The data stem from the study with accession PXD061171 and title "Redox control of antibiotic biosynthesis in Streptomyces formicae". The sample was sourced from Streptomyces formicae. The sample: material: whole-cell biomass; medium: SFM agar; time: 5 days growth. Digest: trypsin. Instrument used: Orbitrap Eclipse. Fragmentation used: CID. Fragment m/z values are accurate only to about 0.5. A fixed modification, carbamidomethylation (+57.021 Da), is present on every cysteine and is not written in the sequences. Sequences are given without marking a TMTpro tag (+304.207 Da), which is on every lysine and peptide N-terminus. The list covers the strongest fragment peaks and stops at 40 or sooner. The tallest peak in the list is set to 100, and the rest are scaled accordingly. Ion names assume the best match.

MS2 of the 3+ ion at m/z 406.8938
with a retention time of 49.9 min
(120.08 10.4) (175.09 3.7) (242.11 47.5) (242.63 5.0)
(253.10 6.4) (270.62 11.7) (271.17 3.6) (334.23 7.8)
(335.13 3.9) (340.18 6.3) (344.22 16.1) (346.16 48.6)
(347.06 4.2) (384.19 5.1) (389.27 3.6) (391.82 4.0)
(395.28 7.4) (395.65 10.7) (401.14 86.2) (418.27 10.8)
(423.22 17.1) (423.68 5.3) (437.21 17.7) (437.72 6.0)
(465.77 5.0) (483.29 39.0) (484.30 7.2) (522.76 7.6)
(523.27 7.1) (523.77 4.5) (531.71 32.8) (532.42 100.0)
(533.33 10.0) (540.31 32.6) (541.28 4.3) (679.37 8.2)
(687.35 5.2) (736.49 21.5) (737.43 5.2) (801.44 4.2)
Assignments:
b2 532.42
y3 346.16
y4²⁺ 242.11
y4 483.29
y5 540.31
b4 736.49
b5²⁺ 437.21
y6²⁺ 344.22
y5²⁺ 270.62
b1 418.27
F immonium 120.08
b2 iso1 533.33
b3 679.37
b7²⁺ 522.76
y4 iso1 484.30
y6 687.35
b4 iso1 737.43
b6²⁺ 465.77
y5 iso1 541.28
y7 801.44
y1 175.09
Rank 1: LNFGHGNR
Confidence: 0.99
Runners-up: none in contention
PTMs: only the fixed ones
Elemental formula: C47[13C]7H84N16[15N]2O14
Calculated monoisotopic mass: 1217.6590 Da
Mass error: +0.5 ppm
Share of listed intensity explained: 65%
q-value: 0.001
Neutral mass: 1217.660 Da
Peptide ends: one end was not made by the enzyme
Order not fixed by the main ion series: none